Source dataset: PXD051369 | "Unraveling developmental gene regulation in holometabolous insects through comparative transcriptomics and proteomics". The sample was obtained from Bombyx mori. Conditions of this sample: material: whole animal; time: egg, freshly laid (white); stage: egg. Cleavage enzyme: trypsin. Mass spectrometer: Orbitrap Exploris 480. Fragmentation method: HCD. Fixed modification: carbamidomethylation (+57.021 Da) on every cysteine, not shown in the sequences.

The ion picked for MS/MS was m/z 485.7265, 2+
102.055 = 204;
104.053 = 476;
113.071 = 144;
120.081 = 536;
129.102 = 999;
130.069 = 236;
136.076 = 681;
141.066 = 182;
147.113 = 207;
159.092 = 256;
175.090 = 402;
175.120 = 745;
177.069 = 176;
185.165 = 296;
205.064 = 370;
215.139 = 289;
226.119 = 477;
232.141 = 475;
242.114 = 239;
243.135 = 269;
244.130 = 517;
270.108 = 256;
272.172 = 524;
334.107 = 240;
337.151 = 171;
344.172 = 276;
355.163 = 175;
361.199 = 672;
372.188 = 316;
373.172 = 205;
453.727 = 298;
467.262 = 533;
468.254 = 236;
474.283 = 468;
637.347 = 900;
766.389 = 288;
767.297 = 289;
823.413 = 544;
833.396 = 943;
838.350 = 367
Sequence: M[Oxidation]GEYIWR
Estimated confidence: confident
PTMs: oxidation on M1
Calculated mass: 969.4378 Da
Precursor error: +0.6 ppm
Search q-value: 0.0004
Precursor neutral mass: 969.438 Da
Peaks accounted for: 102.055: imm E, 104.053: imm M, 136.076: imm Y, 141.066: b2-CH4SO, 159.092: imm W, 175.120: y1, 177.069: a2, 205.064: b2, 270.108: b3-CH4SO, 334.107: b3, 344.172: y2-NH3, 361.199: y2, 453.727: parent-CH4SO 2+, 474.283: y3, 637.347: y4, 766.389: y5, 823.413: y6